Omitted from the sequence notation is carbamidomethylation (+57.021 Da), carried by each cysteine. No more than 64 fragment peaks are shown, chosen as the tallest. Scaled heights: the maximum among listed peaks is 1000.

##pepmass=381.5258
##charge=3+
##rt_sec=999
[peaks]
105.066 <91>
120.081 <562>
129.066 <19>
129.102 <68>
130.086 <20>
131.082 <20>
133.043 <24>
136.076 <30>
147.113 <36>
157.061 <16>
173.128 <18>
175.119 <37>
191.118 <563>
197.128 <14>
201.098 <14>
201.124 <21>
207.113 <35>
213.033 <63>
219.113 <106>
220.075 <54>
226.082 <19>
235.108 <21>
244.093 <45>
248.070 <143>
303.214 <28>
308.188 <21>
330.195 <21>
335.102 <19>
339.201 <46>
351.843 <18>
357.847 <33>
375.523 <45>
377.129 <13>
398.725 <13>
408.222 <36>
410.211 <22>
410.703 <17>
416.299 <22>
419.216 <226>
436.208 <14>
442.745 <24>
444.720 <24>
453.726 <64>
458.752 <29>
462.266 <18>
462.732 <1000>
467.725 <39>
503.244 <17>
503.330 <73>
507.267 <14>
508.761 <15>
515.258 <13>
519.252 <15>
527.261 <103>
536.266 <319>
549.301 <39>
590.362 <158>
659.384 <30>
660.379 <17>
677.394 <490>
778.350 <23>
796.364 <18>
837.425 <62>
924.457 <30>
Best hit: AFSCSSSLRK
Probability: 0.99
Elemental formula: C47H79N15O16S | Precursor mass error: +0.5 ppm | Observed mass: 1141.556 Da | Order taken from the database: none
Fragment matches:
120.081 F immonium
129.102 y1-H2O
130.086 y1-NH3
133.043 C(cam) immonium
147.113 y1
173.128 int SL-CO
191.118 a2
201.124 int SL
207.113 int FS-CO
219.113 b2
220.075 int SC-CO
235.108 int FS
248.070 int SC
303.214 y2
330.195 y6-H2O++
335.102 int SCS
339.201 y6++
357.847 y9+++
375.523 precursor-H2O+++
410.211 y7-H2O++
410.703 y7-NH3++
416.299 y3
419.216 y7++
453.726 y8-H2O++
462.732 y8++
503.330 y4
527.261 y9-H2O++
536.266 y9++
590.362 y5
659.384 y6-H2O
677.394 y6
837.425 y7
924.457 y8

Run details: Recorded for this sample: run type: standard. Fragmentation method: HCD. Origin: chemical peptide synthesis.